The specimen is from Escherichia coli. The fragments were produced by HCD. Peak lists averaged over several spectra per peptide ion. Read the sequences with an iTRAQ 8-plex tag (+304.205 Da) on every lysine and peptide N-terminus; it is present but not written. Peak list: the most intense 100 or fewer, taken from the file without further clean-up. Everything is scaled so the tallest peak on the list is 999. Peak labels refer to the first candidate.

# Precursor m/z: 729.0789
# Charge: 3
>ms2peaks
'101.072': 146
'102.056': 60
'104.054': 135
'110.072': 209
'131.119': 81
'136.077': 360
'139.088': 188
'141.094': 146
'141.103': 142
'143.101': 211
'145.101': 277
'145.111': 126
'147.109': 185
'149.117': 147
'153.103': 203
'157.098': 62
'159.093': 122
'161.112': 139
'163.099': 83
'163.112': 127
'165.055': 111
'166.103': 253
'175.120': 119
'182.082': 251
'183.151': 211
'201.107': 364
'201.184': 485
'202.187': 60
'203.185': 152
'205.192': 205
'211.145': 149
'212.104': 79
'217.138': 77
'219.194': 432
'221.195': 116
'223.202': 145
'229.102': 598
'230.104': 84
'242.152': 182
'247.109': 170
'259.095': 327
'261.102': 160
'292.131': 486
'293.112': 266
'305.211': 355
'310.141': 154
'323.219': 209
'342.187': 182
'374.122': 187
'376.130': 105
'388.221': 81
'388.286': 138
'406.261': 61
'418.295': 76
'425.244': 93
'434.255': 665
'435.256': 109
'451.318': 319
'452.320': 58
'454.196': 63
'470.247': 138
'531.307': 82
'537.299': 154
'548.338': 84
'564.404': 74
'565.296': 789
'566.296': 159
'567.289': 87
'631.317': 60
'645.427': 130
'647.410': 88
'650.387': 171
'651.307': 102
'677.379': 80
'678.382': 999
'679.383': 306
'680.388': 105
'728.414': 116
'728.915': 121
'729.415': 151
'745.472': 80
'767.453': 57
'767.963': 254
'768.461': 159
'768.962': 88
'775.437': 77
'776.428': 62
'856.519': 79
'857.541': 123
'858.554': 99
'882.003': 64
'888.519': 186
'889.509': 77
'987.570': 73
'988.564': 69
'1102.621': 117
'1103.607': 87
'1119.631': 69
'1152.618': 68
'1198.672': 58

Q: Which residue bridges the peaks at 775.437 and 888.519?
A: The step is 113.082; leucine or isoleucine (L/I) has residue mass 113.084 and matches it.

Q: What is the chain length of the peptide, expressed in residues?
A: The peptide has 13 residues.

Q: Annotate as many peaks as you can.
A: [(182.082, "y1"), (310.141, "y2"), (651.307, "y5"), (1198.672, "y7"), (434.255, "b1"), (565.296, "b2"), (678.382, "b3"), (775.437, "b4"), (888.519, "b5"), (987.570, "b6"), (1102.621, "b7"), (767.963, "b8++"), (882.003, "b10++"), (292.131, "y2-H2O"), (293.112, "y2-NH3"), (406.261, "a1"), (537.299, "a2"), (650.387, "a3"), (342.187, "MLP internal"), (425.244, "PIVD internal"), (470.247, "PMIQ internal"), (647.410, "VDK internal"), (776.428, "DKPM internal"), (857.541, "PIVDK internal"), (101.072, "imm(Q)"), (102.056, "imm(E)"), (104.054, "imm(M)"), (136.077, "imm(Y)"), (305.211, "whole tag"), (435.256, "b1 iso1"), (566.296, "b2 iso1"), (679.383, "b3 iso1"), (680.388, "b3 iso2"), (768.461, "b8++ iso1"), (768.962, "b8++ iso2"), (858.554, "PIVDK internal iso1"), (889.509, "b5 iso1"), (988.564, "b6 iso1"), (1103.607, "b7 iso1")]

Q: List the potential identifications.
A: {"EMLPIVDKPMIQY": "99%"}

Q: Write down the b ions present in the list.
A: b1, b2, b3, b4, b5, b6, b7, b8 and b10.